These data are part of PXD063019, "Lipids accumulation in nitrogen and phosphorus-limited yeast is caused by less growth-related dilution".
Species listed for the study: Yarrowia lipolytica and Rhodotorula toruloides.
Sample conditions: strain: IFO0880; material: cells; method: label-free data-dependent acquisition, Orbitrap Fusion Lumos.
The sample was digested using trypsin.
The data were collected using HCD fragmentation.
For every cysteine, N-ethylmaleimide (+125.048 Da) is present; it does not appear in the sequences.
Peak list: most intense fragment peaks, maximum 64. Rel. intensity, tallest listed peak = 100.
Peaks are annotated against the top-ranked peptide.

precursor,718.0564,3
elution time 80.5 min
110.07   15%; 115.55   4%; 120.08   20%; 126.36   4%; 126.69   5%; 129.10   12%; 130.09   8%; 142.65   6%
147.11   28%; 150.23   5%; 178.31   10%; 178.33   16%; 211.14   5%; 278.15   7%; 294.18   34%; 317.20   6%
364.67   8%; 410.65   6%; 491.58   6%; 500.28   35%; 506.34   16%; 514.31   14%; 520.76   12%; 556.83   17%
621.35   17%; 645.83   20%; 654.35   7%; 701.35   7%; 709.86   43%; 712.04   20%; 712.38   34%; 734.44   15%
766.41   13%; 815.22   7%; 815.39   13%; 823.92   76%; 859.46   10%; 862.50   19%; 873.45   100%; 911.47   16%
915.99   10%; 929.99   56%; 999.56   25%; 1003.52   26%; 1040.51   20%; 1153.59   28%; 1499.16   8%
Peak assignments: y1 +K at 147.11 | y2 +F at 294.18 | y4 +VI at 506.34 | y5 +D at 621.35 | y6 +L at 734.44 | y7 +Q at 862.50 | y8 +H at 999.56 | y8++ at 500.28 | y9++ +I at 556.83 | b4 at 514.31 | b8 at 911.47 | b9 +E at 1040.51 | b9++ at 520.76 | b10 +I at 1153.59 | b11++ +H at 645.83 | b12++ +Q at 709.86 | b13++ +L at 766.41 | b14++ +D at 823.92 | b15++ +V at 873.45 | b16++ +I at 929.99 | b17++ +F at 1003.52 | y1-H2O at 129.10 | y1-NH3 at 130.09 | b12-NH3++ at 701.35 | precursor-H2O+++ at 712.04 | precursor-NH3+++ at 712.38 | immonium H at 110.07 | immonium F at 120.08
Likeliest peptide: RPIFPGQDEIHQLDVIFK [99%]
Calculated mass: 2151.1477 Da; Share of listed intensity explained: 84%; Bonds covered: 11 of 17; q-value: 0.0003; Precursor neutral mass: 2151.147 Da